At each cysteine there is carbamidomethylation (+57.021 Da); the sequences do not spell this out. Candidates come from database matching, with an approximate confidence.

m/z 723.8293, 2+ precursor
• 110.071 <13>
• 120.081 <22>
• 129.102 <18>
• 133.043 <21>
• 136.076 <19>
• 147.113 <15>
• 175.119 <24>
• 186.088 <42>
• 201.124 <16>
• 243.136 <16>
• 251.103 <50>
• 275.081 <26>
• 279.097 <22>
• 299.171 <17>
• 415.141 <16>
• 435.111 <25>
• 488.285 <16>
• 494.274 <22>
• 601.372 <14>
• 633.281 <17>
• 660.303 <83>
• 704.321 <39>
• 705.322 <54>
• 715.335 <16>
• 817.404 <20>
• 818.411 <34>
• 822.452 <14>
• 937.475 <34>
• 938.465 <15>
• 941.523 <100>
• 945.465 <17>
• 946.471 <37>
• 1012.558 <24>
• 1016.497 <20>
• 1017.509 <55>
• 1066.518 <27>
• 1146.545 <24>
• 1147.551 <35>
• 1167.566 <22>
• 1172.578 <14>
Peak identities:
147.113,y1 +K
488.285,y5
601.372,y6 +I
941.523,y9 +PGW
1012.558,y10 +A
1172.578,y11 +C
275.081,b2 +CN
435.111,b3 +C
129.102,y1-H2O
133.043,a1
Match: CNCAPGWIGNGLK (90%)
Elemental formula: C61H95N19O18S2
Mass error: -7.1 ppm
Backbone bonds with an ion: 6 of 12
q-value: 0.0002
Order not shown by the fragments: C1-N2, P5-W7, G9-L12
Probable co-eluting peptide: ANLEAQIAEAEER [z=2] - y1 175.119, b2 186.088, b3 299.171, y5 633.281, y6 704.321, y7 817.404, y8 945.465, y9 1016.497

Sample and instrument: organism=Scophthalmus maximus. Sample conditions: material: liver lipid droplets; time: 48 hours post-injection; treatment: PBS injection (control). Protein cleavage by trypsin. Note that the data were acquired on Q Exactive HF with HCD fragmentation.